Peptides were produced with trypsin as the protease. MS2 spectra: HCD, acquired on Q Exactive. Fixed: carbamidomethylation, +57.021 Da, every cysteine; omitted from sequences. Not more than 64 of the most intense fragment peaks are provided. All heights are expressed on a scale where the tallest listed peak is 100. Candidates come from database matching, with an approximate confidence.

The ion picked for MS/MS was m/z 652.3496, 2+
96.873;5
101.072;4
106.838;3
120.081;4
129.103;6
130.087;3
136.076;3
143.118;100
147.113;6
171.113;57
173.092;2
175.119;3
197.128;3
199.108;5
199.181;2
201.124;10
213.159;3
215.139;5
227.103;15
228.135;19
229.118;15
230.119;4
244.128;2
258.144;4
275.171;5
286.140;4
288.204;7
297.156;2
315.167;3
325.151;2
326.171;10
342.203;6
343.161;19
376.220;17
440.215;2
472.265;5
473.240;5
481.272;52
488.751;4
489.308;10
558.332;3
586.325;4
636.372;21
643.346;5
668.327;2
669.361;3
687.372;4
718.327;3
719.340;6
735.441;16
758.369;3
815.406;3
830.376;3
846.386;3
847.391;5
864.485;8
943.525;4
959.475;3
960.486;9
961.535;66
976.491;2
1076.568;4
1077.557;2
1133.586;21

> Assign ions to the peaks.
147.113 y1 +K, 275.171 y2 +Q, 376.220 y3 +T, 489.308 y4 +L, 636.372 y5 +F, 735.441 y6 +V, 864.485 y7 +E, 961.535 y8 +P, 481.272 y8++, 1076.568 y9 +D, 1133.586 y10 +G, 171.113 b2 +GL, 228.135 b3 +G, 343.161 b4 +D, 440.215 b5 +P, 668.327 b7 +EV, 129.103 y1-H2O, 130.087 y1-NH3, 258.144 y2-NH3, 943.525 y8-H2O, 472.265 y8-H2O++, 325.151 b4-H2O, 143.118 a2, 315.167 a4, 643.346 parent-H2O++, 197.128 int LT-H2O, 199.108 int PE-CO, 201.124 int EV-CO, 215.139 int LT, 227.103 int PE, 229.118 int EV, 286.140 int LGD, 326.171 int PEV, 473.240 int PEVF, 586.325 int PEVFL, 687.372 int PEVFLT, 101.072 Q immonium, 120.081 F immonium

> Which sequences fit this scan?
GLGDPEVFLTQK (confidence 99%)

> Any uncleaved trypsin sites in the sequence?
Zero missed sites.

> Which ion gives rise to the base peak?
m/z 143.118 is due to a2, that is, the first 2 residues (GL), charge 1+, minus CO.

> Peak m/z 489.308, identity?
m/z 489.308 is identified as y4, representing the last 4 residues (LTQK), charge 1+.

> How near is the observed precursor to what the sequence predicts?
Calculated m/z 652.3483 implies an error of +2.1 ppm.